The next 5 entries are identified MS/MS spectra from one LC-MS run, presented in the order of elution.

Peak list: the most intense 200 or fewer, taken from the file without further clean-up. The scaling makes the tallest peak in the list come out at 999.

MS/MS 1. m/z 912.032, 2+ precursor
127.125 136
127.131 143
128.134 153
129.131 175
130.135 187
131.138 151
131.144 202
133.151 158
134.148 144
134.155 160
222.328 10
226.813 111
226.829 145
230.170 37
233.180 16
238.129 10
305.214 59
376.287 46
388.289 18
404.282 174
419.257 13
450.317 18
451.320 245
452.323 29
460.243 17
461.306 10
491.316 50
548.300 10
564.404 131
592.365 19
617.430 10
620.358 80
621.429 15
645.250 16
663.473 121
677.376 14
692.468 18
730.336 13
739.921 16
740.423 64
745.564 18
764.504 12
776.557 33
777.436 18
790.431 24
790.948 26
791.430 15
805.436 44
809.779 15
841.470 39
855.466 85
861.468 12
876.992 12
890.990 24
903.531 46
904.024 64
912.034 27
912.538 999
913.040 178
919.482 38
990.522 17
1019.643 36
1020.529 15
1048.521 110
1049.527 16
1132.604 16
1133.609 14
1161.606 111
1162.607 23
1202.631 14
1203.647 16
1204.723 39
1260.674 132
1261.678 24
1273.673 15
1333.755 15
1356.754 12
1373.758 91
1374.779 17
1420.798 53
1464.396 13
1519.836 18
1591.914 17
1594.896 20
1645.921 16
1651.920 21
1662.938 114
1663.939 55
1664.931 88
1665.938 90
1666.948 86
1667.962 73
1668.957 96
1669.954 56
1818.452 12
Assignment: (+304.21)-NEEIAQAAAAVK(+304.21), 0.90
PTMs: a TMTpro tag on the N-terminus and a TMTpro tag on K12 | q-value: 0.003
Peak assignments:
451.32,y1
621.43,y3
692.47,y4
419.26,b1
548.30,b2
790.43,b4
861.47,b5
1202.63,b9
1273.67,b10
903.53,precursor-NH3++
912.03,precursor++
305.21,intact tag
127.13,tag reporter
127.13,tag reporter
128.13,tag reporter
129.13,tag reporter
130.14,tag reporter
131.14,tag reporter
131.14,tag reporter
133.15,tag reporter
134.15,tag reporter
134.16,tag reporter
452.32,y1 isotope
791.43,b4 isotope

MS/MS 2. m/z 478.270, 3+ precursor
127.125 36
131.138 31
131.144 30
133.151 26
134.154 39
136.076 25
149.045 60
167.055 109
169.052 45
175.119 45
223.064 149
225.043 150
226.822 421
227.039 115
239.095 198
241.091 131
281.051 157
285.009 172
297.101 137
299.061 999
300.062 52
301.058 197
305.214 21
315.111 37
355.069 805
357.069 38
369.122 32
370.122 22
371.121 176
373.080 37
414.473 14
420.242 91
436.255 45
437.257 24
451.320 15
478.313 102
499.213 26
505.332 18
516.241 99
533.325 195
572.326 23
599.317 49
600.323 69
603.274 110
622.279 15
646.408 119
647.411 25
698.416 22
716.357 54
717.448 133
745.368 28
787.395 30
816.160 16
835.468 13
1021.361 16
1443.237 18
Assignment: (+304.21)-DLLALSPEDR, 0.99
PTMs: a TMTpro tag on the N-terminus | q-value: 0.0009
Peak assignments:
175.12,y1
516.24,y4
603.27,y5
716.36,y6
787.40,y7
420.24,b1
533.33,b2
646.41,b3
717.45,b4
499.21,y4-NH3
505.33,a2
305.21,intact tag
127.13,tag reporter
131.14,tag reporter
131.14,tag reporter
133.15,tag reporter
134.15,tag reporter
647.41,b3 isotope

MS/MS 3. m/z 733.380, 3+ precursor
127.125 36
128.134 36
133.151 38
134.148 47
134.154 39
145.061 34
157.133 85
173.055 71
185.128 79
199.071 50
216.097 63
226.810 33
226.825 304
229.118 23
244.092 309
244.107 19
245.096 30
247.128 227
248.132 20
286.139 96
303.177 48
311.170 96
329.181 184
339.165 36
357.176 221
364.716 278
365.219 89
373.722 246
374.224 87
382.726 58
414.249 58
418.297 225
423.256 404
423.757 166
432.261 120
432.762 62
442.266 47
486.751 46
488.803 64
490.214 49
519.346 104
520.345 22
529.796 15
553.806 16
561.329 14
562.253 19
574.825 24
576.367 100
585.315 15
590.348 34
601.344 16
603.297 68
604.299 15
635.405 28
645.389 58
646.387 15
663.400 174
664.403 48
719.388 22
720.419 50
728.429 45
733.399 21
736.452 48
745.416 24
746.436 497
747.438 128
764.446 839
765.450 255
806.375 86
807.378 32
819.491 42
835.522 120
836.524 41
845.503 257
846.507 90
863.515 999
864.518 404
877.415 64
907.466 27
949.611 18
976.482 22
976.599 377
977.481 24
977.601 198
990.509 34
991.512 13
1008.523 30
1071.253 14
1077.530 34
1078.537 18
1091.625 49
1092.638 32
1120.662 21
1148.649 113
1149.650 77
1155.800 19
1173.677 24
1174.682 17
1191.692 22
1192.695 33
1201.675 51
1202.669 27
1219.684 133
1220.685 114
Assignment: (+304.21)-IGDESTTITVAPFGSDQR, 0.90
PTMs: a TMTpro tag on the N-terminus | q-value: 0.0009
Peak assignments:
303.18,y2
562.25,y5
806.38,y7
877.42,y8
976.48,y9
1077.53,y10
418.30,b1
590.35,b3
719.39,b4
907.47,b6
1008.52,b7
990.51,b7-H2O
127.13,tag reporter
128.13,tag reporter
133.15,tag reporter
134.15,tag reporter
134.15,tag reporter
807.38,y7 isotope
977.48,y9 isotope
991.51,b7-H2O isotope
1078.54,y10 isotope

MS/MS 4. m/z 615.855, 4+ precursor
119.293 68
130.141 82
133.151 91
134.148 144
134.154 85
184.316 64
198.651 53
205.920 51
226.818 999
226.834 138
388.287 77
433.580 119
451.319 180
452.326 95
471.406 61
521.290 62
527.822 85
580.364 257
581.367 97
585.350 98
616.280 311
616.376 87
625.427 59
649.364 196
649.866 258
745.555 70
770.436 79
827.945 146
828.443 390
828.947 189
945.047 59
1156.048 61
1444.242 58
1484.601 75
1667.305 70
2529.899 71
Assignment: (+304.21)-SETK(+304.21)NELEDLLEK(+304.21), 0.99
PTMs: a TMTpro tag on the N-terminus, a TMTpro tag on K4 and a TMTpro tag on K13 | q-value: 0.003
Peak assignments:
451.32,y1
580.36,y2
521.29,b2
527.82,b4++
649.36,b6++
770.44,b8++
827.95,b9++
130.14,tag reporter
133.15,tag reporter
134.15,tag reporter
134.15,tag reporter
452.33,y1 isotope
581.37,y2 isotope
649.87,b6++ isotope

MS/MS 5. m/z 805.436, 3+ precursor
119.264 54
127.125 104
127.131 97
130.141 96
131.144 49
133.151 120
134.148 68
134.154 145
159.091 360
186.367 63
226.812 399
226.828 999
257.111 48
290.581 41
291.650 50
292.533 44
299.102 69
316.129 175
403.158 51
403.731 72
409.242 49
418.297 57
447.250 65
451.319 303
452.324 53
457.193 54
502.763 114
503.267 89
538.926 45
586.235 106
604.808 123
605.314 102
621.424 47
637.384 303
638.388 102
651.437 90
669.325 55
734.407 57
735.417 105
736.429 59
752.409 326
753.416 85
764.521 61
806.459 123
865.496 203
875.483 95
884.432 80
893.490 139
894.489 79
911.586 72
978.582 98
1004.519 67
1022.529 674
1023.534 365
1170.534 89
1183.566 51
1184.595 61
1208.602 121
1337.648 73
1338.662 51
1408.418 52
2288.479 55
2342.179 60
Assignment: (+304.21)-LTTDASEWEVLLDGEK(+304.21), 0.99
PTMs: a TMTpro tag on the N-terminus and a TMTpro tag on K16 | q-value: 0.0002
Peak assignments:
451.32,y1
637.38,y3
752.41,y4
865.50,y5
978.58,y6
418.30,b1
735.42,b4
893.49,b6
1022.53,b7
1208.60,b8
1337.65,b9
734.41,y4-H2O
875.48,b6-H2O
1004.52,b7-H2O
316.13,EW internal
403.16,SEW internal
159.09,imm W
127.13,tag reporter
127.13,tag reporter
130.14,tag reporter
131.14,tag reporter
133.15,tag reporter
134.15,tag reporter
134.15,tag reporter
452.32,y1 isotope
638.39,y3 isotope
753.42,y4 isotope
894.49,b6 isotope
1023.53,b7 isotope
1338.66,b9 isotope

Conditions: Enzyme used for proteolysis: trypsin. Instrument of acquisition: Orbitrap Fusion Lumos.